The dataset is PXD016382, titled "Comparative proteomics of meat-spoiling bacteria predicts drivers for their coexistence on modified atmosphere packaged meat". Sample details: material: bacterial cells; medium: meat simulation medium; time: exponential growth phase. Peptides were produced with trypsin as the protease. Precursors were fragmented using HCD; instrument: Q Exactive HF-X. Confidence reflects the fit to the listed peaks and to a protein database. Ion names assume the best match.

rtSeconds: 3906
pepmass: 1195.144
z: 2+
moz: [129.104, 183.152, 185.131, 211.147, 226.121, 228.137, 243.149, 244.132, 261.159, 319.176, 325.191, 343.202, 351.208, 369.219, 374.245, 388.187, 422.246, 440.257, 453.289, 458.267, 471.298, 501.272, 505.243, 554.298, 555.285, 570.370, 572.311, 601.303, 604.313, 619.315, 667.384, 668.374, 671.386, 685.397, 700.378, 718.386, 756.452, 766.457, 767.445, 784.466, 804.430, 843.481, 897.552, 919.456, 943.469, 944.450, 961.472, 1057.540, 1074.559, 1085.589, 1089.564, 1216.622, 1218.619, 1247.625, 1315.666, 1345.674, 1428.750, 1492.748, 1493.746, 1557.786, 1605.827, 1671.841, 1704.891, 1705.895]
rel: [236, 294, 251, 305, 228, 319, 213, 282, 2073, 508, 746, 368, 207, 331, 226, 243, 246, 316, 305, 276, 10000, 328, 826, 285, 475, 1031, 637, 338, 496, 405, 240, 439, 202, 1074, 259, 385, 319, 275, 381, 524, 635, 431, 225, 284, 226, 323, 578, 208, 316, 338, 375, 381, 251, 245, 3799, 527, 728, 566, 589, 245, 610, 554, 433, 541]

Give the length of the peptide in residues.
The peptide has 21 residues.

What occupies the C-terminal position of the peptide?
Lysine, written K.

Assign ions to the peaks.
261.16 -> y2, 374.25 -> y3, 471.30 -> y4, 570.37 -> y5, 756.45 -> y6, 843.48 -> y7, 1085.59 -> y9, 1216.62 -> y10, 1345.67 -> y11, 1492.75 -> y12, 1605.83 -> y13, 1704.89 -> y14, 185.13 -> b2, 458.27 -> b5, 572.31 -> b6, 685.40 -> b7, 784.47 -> b8, 897.55 -> b9, 129.10 -> y1-H2O, 243.15 -> y2-H2O, 244.13 -> y2-NH3, 453.29 -> y4-H2O, 369.22 -> b4-H2O, 440.26 -> b5-H2O, 554.30 -> b6-H2O, 555.29 -> b6-NH3, 667.38 -> b7-H2O, 668.37 -> b7-NH3, 766.46 -> b8-H2O, 767.45 -> b8-NH3, 183.15 -> internal PI-CO, 211.15 -> internal PI, 228.14 -> internal NI, 325.19 -> internal PIN, 388.19 -> internal TTAN, 1493.75 -> y12 isotope, 1705.90 -> y14 isotope

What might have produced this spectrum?
AITTANIVLFEMNQSWVPINK - 99%
Another precursor seems to contribute: AGLTEFVNELPEGLDSIVGESGR, charge 2, m/z 1195.11; its peaks: 319.18 -> y3, 343.20 -> b4, 505.24 -> y5, 604.31 -> y6, 619.32 -> b6, 718.39 -> b7, 804.43 -> y8, 919.46 -> y9, 961.47 -> b9, 1074.56 -> b10, 1089.56 -> y11, 1218.62 -> y12, 1315.67 -> y13, 1428.75 -> y14, 1557.79 -> y15, 1671.84 -> y16